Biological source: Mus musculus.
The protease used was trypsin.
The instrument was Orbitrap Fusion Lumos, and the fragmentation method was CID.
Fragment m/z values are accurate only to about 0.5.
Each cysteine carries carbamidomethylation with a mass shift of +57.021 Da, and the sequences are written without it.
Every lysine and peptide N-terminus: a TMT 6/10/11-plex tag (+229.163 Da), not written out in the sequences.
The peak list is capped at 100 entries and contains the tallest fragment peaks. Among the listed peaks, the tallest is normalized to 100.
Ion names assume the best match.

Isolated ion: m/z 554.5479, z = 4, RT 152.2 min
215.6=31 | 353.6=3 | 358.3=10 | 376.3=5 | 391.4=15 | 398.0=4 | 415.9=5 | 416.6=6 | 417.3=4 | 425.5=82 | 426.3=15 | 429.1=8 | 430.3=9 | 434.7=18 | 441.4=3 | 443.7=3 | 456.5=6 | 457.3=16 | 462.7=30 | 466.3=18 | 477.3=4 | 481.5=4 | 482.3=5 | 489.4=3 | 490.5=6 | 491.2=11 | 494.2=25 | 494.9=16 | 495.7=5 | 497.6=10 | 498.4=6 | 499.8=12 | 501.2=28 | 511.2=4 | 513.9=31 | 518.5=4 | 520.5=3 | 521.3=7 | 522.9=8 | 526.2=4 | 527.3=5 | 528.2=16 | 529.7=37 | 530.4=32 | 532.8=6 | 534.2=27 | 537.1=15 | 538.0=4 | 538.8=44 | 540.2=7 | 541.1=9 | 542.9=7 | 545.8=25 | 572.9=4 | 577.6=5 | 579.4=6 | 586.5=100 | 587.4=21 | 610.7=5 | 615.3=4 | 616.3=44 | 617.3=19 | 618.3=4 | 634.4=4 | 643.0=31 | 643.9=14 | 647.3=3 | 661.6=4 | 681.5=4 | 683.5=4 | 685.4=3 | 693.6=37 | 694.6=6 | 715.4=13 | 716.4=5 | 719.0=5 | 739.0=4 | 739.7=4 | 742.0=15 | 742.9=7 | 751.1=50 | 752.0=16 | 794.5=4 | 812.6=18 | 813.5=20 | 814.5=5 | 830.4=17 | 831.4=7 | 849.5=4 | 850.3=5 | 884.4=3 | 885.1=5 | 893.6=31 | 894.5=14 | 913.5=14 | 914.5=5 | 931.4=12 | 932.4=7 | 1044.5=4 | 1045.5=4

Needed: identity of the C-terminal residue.
R (arginine).

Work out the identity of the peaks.
y7 = 850.3 | y8(2+) = 494.2 | y9(2+) = 529.7 | y10(2+) = 586.5 | y10(3+) = 391.4 | y11(2+) = 643.0 | y11(3+) = 429.1 | y12(2+) = 693.6 | y12(3+) = 462.7 | y13(2+) = 751.1 | y14(3+) = 534.2 | b4 = 616.3 | b5 = 715.4 | b6 = 830.4 | b7 = 931.4 | b8 = 1044.5 | y13-H2O(2+) = 742.0 | b6-H2O = 812.6 | b7-H2O = 913.5 | y3(2+) or b2(2+) = 215.6 | y3 or b2 = 430.3 | b3 or y13(3+) = 501.2 | y4-NH3 or y14-H2O(3+) = 528.2 | y16(2+) or b15(2+) = 893.6 | b4 isotope = 617.3 | b5 isotope = 716.4 | b6 isotope = 831.4 | b7-H2O isotope = 914.5 | b7 isotope = 932.4

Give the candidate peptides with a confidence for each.
SLADVDTILAHTM(ox)GDVRR [very high, 99%]

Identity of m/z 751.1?
m/z 751.1 represents y13(2+), namely the last 13 residues (DTILAHTMGDVRR), charge 2+.

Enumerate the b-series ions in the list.
b4, b5, b6, b7 and b8.